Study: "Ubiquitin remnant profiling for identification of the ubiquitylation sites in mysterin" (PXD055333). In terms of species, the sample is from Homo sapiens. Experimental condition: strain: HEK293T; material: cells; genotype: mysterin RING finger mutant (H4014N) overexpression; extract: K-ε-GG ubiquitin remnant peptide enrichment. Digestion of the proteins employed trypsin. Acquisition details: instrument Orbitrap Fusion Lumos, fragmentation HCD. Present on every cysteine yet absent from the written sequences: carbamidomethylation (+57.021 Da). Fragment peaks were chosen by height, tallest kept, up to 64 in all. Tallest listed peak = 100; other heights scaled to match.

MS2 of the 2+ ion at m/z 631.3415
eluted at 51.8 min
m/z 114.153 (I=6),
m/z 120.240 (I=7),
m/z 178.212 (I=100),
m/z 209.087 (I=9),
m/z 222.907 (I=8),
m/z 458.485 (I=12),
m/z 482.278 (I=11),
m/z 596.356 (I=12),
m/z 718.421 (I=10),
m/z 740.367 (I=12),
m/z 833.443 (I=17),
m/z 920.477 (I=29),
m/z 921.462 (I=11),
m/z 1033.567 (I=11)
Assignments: y5 = 718.42, y6 = 833.44, y7 = 920.48, y8 = 1033.57
Call: LDLSDTK[GG]SIR (90%)
Theoretical neutral mass: 1260.6674 Da; Precursor mass error: +0.8 ppm; Backbone bonds with an ion: 4 of 9; Residues the ladder does not order: L1-D2, T6-R10